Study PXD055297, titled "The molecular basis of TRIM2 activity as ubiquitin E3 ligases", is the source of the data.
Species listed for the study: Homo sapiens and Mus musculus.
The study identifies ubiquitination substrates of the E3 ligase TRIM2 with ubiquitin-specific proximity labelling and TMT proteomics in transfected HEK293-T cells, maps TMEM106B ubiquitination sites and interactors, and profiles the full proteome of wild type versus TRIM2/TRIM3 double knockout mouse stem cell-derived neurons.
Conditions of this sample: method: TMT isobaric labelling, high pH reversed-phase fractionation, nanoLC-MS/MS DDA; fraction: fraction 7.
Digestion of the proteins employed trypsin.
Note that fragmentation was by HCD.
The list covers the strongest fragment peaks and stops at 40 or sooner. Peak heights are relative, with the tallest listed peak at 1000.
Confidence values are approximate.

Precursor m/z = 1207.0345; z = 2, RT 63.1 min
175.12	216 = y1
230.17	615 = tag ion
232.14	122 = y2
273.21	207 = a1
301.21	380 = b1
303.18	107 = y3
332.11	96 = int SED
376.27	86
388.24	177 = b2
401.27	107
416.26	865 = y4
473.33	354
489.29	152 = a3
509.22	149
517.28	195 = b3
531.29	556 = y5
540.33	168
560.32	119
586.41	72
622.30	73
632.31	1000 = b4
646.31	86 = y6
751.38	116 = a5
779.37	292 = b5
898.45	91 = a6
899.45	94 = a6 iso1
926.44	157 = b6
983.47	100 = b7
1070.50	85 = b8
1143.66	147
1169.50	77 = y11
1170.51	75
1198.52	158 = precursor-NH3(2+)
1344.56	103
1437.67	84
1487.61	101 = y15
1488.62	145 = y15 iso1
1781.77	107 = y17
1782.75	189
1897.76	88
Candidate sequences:
1. (+229.16)-ASEDFFGSSSGYSSEDDLAGR [99%]
Elemental formula: C99[13C]4H150N25[15N]O41
Monoisotopic mass: 2412.0556 Da
Mass error: -0.5 ppm
Explained intensity: 78%
Backbone bonds with an ion: 15 of 20
From protein: Isoform 3 of SUN domain-containing protein 2 (Sun2, Q8BJS4-3)
Location: 134-154
Organism: Mus musculus
Observed mass: 2412.054 Da
Stretches of unproven order: G11-E15